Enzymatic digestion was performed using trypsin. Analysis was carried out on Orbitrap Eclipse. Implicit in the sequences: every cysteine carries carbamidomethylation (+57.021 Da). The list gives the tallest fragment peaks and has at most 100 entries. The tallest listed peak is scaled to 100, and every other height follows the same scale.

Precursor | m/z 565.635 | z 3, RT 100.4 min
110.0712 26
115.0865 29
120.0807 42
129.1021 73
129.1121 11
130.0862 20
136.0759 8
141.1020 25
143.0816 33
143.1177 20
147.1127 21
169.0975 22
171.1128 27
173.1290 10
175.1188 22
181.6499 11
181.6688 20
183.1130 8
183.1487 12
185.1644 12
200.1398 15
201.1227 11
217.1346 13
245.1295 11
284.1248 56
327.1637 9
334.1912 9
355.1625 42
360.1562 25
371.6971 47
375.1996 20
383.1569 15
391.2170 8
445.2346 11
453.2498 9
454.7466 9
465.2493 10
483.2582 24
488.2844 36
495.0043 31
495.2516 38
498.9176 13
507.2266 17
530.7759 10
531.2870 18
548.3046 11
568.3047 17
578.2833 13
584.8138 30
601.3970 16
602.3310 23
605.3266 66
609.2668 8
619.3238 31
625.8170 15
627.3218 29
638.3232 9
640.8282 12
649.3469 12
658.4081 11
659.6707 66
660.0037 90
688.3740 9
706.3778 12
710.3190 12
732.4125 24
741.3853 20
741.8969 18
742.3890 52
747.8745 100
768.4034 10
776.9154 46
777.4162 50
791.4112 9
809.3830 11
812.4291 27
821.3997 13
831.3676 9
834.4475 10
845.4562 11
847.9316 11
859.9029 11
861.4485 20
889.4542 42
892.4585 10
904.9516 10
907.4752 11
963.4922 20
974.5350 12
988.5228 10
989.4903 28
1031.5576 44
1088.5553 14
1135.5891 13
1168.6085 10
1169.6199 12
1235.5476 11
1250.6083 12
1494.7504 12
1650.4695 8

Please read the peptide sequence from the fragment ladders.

For precursor m/z 565.635 and charge 3+: neutral mass 1693.883 Da.

y-ion ladder, read starting at the C-terminus, from H2O plus a proton (19.018):
y1 175.1188: +156.1010 = R
y3 375.1996: +200.0808 = possibly A + E (order not shown)
y4 488.2844: +113.0848 = L/I
y5 619.3238: +131.0394 = M
y6 732.4125: +113.0887 = L/I
y7 861.4485: +129.0360 = E
y8 974.5350: +113.0865 = L/I
y9 1031.5576: +57.0226 = G
y10 1168.6085: +137.0509 = H
Delta (MH+ - last y): 526.28 = residues left unassigned

Here is the b series, read from the N-terminus and starting from a proton (1.007):
b2 143.0816: +142.0743 = possibly A + A
b ion 834.4475: +691.3659 = residues left unassigned
b ion 963.4922: +129.0447 = E

Across the two ladders, b 143.0816 to the complement of y 1168.6085: 384.21 = residues left unassigned

What the steps support is [gap 142.0743][gap 384.21]HGLELML[gap 200.0808]R; they leave the rest open. L is written for L/I.

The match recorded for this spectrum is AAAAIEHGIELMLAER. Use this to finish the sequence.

The gap of 142.0743 is AA, calculated 142.074.
The gap of 384.21 is AAIE, calculated 384.201.
The gap of 200.0808 is AE, calculated 200.080.
Whole peptide: calculated 1693.882 Da, measured 1693.883.

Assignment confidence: 99%
Interpreted peaks: y1 (175.1188) | y3 (375.1996) | y4 (488.2844) | y5 (619.3238) | y6 (732.4125) | y7 (861.4485) | y8 (974.5350) | y9 (1031.5576) | y10 (1168.6085) | y10++ (584.8138) | y13++ (741.3853) | y14++ (776.9154) | y15++ (812.4291) | b2 (143.0816) | b9 (834.4475) | b10 (963.4922) | y11-NH3++ (640.8282) | y14-NH3++ (768.4034) | a2 (115.0865) | immonium H (110.0712) | immonium R (129.1121) | y14++ iso1 (777.4162) | y10 iso1 (1169.6199)
Likely also present: LGLPADAKPFDFVFHGGSGSLK (4+, m/z 565.80): y1 (147.1127) | b2 (171.1128) | y6 (548.3046) | y7 (605.3266) | y8 (742.3890) | y9 (889.4542) | y10 (988.5228) | y11 (1135.5891)